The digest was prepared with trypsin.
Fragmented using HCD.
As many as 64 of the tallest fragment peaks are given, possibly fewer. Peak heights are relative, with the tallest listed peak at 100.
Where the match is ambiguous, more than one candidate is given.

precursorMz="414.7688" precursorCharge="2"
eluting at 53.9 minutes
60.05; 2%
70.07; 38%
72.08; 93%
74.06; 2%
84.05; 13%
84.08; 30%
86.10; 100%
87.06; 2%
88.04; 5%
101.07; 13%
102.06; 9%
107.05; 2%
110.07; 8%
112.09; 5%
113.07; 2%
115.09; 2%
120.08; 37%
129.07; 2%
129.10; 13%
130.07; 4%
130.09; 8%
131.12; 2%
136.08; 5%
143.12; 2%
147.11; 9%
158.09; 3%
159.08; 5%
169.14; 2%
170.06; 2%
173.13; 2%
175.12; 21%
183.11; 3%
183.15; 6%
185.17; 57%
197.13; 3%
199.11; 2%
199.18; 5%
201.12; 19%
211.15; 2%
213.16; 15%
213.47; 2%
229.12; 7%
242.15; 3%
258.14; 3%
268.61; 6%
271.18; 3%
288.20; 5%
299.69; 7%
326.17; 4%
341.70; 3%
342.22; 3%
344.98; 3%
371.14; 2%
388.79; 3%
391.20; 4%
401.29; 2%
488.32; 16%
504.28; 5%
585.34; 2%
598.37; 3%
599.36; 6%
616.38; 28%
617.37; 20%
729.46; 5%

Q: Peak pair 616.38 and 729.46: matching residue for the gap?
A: Between the peaks lies a gap of 113.08, matching leucine or isoleucine (L/I), for which the residue mass is 113.08.

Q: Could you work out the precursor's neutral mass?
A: 827.523 Da, found by subtracting 1.00728 from the m/z and multiplying the difference by 2.

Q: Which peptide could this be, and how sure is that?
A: VLQSLLR
Probability correct: 0.99

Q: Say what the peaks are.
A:
m/z 86.10: Imm-L/I
m/z 72.08: Imm-V
m/z 185.17: a2
m/z 616.38: y5
m/z 175.12: y1
m/z 201.12: int(SL)
m/z 488.32: y4
m/z 213.16: b2
m/z 84.05: Imm-Q-NH3
m/z 101.07: Imm-Q
m/z 299.69: y5-H2O(2+)
m/z 599.36: y5-NH3
m/z 288.20: y2
m/z 112.09: Imm-R-NH3
m/z 729.46: y6
m/z 598.37: y5-H2O
m/z 183.11: int(SL-H2O)
m/z 271.18: y2-NH3
m/z 242.15: int(LQ)
m/z 158.09: y1-NH3
m/z 401.29: y3
m/z 173.13: int(SL-CO)
m/z 60.05: Imm-S

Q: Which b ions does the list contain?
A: b2.

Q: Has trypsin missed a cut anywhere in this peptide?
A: The peptide contains none.